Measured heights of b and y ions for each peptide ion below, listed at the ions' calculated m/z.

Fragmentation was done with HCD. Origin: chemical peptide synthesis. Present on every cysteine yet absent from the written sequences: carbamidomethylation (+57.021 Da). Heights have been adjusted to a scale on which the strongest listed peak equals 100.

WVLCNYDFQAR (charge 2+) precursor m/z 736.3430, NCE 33
175.119 11 y1, 246.156 8 y2, 286.155 61 b2,
374.215 8 y3, 399.239 7 b3, 400.190 1 y6^2+,
521.283 45 y4, 537.227 6 y8^2+, 559.270 1 b4,
593.769 2 y9^2+, 636.310 24 y5, 799.373 23 y6,
836.376 1 b6, 913.416 47 y7, 951.403 1 b7,
1073.447 62 y8, 1186.531 100 y9, 1285.599 15 y10,
1297.567 1 b10

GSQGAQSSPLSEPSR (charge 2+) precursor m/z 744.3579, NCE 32
145.061 5 b2, 175.119 6 y1, 262.151 2 y2,
273.119 11 b3, 330.141 13 b4, 359.204 76 y3,
393.211 3 y7^2+, 401.178 16 b5, 436.727 1 y8^2+,
488.246 17 y4, 529.237 6 b6, 544.273 1 y10^2+,
575.278 25 y5, 579.791 1 y11^2+, 616.269 4 b7,
672.331 3 y13^2+, 688.362 5 y6, 703.301 4 b8,
785.415 100 y7, 872.447 48 y8, 913.437 1 b10,
959.479 83 y9, 1000.469 1 b11, 1087.538 52 y10,
1129.512 1 b12, 1158.575 17 y11, 1215.596 38 y12,
1343.655 1 y13

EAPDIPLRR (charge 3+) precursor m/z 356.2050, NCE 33
166.114 1 y2^2+, 175.119 37 y1, 201.087 1 b2,
271.182 63 y4^2+, 327.724 100 y5^2+, 331.220 2 y2,
385.238 50 y6^2+, 433.764 31 y7^2+, 444.304 4 y3,
469.283 2 y8^2+, 541.357 28 y4, 654.441 2 y5,
769.468 3 y6

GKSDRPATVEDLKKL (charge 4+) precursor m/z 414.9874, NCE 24
132.102 3 y1, 186.124 15 b2, 194.650 1 y3^2+,
251.192 89 y4^2+, 260.197 6 y2, 272.646 4 b5^2+,
273.156 1 b3, 308.705 7 y5^2+, 356.690 2 b7^2+,
371.889 1 y10^3+, 373.226 3 y6^2+, 388.183 1 b4,
388.292 20 y3, 407.214 10 b8^2+, 422.761 3 y7^2+,
423.922 3 y11^3+, 456.749 15 b9^2+, 462.265 4 y12^3+,
473.284 1 y8^2+, 491.275 100 y13^3+, 501.376 4 y4,
508.803 1 y9^2+, 509.283 10 b14^3+, 521.270 9 b10^2+,
544.284 2 b5, 557.329 3 y10^2+, 578.783 52 b11^2+,
616.403 9 y5, 635.325 1 b12^2+, 635.380 1 y11^2+,
692.893 1 y12^2+, 699.373 1 b13^2+, 712.374 1 b7,
745.445 9 y6, 813.421 3 b8, 844.514 2 y7,
912.490 1 b9, 1156.559 1 b11, 1269.643 1 b12

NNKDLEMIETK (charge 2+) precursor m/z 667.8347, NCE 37
147.113 60 y1, 229.093 14 b2, 248.160 100 y2,
377.203 19 y3, 472.215 9 b4, 490.287 13 y4,
553.792 9 y9^2+, 585.299 8 b5, 610.813 9 y10^2+,
621.328 16 y5, 714.342 13 b6, 750.370 18 y6,
845.382 13 b7, 863.454 16 y7, 978.481 26 y8,
1106.576 8 y9

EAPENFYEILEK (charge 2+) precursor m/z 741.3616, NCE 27
147.113 3 y1, 201.087 3 b2, 276.155 3 y2,
298.140 1 b3, 389.239 5 y3, 427.182 1 b4,
471.253 1 y7^2+, 502.324 3 y4, 528.274 1 y8^2+,
541.225 1 b5, 592.795 1 y9^2+, 631.366 4 y5,
641.322 100 y10^2+, 676.840 3 y11^2+, 688.294 1 b6,
794.429 9 y6, 851.357 1 b7, 941.498 6 y7,
980.400 1 b8, 1055.541 10 y8, 1093.484 1 b9,
1184.583 4 y9, 1206.568 1 b10, 1281.636 6 y10,
1352.673 1 y11

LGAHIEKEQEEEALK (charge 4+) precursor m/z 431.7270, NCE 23
147.113 7 y1, 171.113 3 b2, 242.150 1 b3,
260.197 1 y2, 331.234 1 y3, 379.209 2 b4,
422.210 2 b11^3+, 449.233 2 y11^3+, 494.919 10 y12^3+,
518.598 5 y13^3+, 526.598 1 b14^3+, 537.606 100 y14^3+,
589.319 2 y5, 616.804 2 y10^2+, 621.336 7 b6,
673.346 5 y11^2+, 697.333 1 b12^2+, 732.852 2 b13^2+,
741.875 2 y12^2+

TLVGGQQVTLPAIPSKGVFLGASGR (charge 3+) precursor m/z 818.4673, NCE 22
215.139 100 b2, 314.207 37 b3, 371.229 9 b4,
428.250 4 b5, 556.309 11 b6, 588.330 56 y12^2+,
644.872 5 y13^2+, 684.367 15 b7, 707.383 6 y7,
728.917 47 y15^2+, 783.436 22 b8, 785.459 20 y16^2+,
835.983 39 y17^2+, 863.473 6 y9, 885.517 32 y18^2+,
949.547 20 y19^2+, 997.568 10 b10, 1013.576 11 y20^2+,
1042.087 11 y21^2+, 1070.597 53 y22^2+, 1120.131 15 y23^2+,
1175.653 12 y12, 1176.674 7 y24^2+, 1278.742 9 b13,
1456.827 9 y15